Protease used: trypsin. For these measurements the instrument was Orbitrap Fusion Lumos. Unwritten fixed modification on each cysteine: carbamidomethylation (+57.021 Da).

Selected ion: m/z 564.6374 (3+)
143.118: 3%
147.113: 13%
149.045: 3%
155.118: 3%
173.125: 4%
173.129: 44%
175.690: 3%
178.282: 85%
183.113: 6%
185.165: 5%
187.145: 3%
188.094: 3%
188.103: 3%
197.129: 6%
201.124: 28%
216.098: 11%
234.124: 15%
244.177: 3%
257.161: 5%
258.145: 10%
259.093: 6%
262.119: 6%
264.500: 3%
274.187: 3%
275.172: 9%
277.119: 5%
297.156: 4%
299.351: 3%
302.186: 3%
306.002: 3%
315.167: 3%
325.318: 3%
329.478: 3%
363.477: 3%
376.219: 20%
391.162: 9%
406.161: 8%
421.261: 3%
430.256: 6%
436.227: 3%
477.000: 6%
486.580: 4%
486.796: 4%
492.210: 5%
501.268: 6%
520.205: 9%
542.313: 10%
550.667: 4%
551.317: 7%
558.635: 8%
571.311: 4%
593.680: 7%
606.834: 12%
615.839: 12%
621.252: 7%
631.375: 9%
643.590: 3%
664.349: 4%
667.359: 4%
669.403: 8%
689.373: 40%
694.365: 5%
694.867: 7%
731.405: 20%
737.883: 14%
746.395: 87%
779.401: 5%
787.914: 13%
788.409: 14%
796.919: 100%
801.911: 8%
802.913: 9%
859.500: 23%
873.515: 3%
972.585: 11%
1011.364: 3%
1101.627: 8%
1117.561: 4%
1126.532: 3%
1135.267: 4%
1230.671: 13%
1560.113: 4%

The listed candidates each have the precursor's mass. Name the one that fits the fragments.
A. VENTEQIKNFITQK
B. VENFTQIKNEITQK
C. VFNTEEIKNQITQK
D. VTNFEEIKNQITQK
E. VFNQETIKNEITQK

Option D, VTNFEEIKNQITQK. b and y ion matches: 4 for A, 6 for B, 13 for C, 17 for D and 4 for E.

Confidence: confident, 99%
Peak labels: 147.113 y1 | 275.172 y2 | 376.219 y3 | 731.405 y6 | 859.500 y7 | 430.256 y7^2 | 972.585 y8 | 486.796 y8^2 | 1101.627 y9 | 551.317 y9^2 | 1230.671 y10 | 615.839 y10^2 | 689.373 y11^2 | 746.395 y12^2 | 796.919 y13^2 | 201.124 b2 | 315.167 b3 | 257.161 y2-H2O | 258.145 y2-NH3 | 542.313 y9-H2O^2 | 606.834 y10-H2O^2 | 737.883 y12-NH3^2 | 787.914 y13-H2O^2 | 788.409 y13-NH3^2 | 183.113 b2-H2O | 297.156 b3-H2O | 173.129 a2 | 558.635 precursor-H2O^3 | 188.103 internal TN-CO | 216.098 internal TN | 234.124 internal NF-CO | 259.093 internal EE | 262.119 internal NF | 277.119 internal FE | 391.162 internal NFE | 406.161 internal FEE | 492.210 internal TNFE | 520.205 internal NFEE